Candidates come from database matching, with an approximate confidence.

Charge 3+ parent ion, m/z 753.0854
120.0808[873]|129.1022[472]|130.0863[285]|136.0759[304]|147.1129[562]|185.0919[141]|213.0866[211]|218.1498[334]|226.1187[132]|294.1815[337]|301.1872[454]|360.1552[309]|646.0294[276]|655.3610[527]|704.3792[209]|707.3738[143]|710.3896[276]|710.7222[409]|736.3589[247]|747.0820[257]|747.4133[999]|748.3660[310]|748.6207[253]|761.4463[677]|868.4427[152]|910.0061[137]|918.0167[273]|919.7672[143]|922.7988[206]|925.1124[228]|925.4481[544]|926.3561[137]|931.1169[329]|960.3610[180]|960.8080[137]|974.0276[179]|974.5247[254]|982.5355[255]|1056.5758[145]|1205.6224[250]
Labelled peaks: 147.1129 y1, 294.1815 y2, 736.3589 y6, 1205.6224 y10, 761.4463 b12^2+, 918.0167 b15^2+, 982.5355 b16^2+, 129.1022 y1-H2O, 130.0863 y1-NH3, 974.0276 b16-NH3^2+, 747.0820 prec-H2O^3+, 747.4133 prec-NH3^3+, 120.0808 imm. F, 974.5247 b16-NH3^2+ 13C
Leading candidate: LRELERVRLQLDQANEFK
Est. probability: 0.90
Formula: C98H165N31O30; Monoisotopic mass: 2256.2339 Da; Explained intensity: 47%; Backbone bonds with an ion: 5 of 17; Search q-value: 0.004; From protein: Dynactin subunit 1 (LOC113492373, A0A7E5VBP3); Organism: Trichoplusia ni; Neutral mass: 2256.234 Da; Residues whose order the peaks leave open: L1-R8, L9-D12, Q13-N15

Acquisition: Sample source (organism): Trichoplusia ni. Sample conditions: strain: High Five cells; material: purified recombinant human UBR4/KCMF1/CALM1 complex with copurified insect proteins; extract: HisTrap affinity and size-exclusion purification. Proteolytic enzyme: trypsin. Data were collected with HCD fragmentation on Orbitrap Exploris 480.